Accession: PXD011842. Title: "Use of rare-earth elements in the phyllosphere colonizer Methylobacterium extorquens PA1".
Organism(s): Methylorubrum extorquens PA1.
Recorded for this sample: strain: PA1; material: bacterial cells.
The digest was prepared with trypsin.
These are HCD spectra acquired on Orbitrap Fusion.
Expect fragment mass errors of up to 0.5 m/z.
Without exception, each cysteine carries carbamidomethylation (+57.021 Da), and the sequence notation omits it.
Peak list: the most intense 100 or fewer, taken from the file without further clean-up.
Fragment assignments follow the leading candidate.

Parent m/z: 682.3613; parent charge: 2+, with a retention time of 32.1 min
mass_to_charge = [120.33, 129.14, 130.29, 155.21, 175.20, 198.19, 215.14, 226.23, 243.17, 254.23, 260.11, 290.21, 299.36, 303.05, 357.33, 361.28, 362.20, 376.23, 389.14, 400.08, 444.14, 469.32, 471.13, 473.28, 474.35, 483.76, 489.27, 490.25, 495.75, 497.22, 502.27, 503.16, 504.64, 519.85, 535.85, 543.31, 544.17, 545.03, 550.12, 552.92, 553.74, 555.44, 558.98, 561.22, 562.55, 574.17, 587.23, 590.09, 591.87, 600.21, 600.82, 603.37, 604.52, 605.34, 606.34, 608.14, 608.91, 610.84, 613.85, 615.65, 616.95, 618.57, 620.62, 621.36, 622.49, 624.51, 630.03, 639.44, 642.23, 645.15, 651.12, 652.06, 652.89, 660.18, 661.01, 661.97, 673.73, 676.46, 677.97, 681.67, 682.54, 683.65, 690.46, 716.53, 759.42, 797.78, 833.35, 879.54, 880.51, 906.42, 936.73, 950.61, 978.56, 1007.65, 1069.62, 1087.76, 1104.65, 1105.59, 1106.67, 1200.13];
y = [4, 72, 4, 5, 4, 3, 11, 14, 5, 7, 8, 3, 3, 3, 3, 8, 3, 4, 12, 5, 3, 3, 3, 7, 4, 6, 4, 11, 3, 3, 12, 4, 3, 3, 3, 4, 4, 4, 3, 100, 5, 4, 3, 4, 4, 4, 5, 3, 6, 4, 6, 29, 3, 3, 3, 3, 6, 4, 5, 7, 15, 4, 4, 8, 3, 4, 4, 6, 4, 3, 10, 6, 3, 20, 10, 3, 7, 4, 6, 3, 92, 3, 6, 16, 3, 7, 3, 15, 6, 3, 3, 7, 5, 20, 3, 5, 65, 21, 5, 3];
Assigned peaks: [(175.20, "y1 +R"), (376.23, "y3 +NS"), (490.25, "y4 +N"), (603.37, "y5 +I"), (716.53, "y6 +L"), (879.54, "y7 +Y"), (950.61, "y8 +A"), (1007.65, "y9 +G"), (1104.65, "y10 +P"), (552.92, "y10++"), (616.95, "y11++ +K"), (260.11, "b2 +MK"), (357.33, "b3 +P"), (473.28, "y4-NH3"), (243.17, "b2-NH3"), (604.52, "y5 M+1"), (880.51, "y7 M+1"), (1105.59, "y10 M+1")]
Interpretation: MKPGAYLINNSR
Conf.: 0.99
Modified residues: none; Molecular formula: C59H98N18O17S; Error: +0.2 ppm; Matched intensity: 38%; Bond coverage: 10 of 11; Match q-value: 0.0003; Observed mass: 1362.708 Da; Stretches of unproven order: N10-S11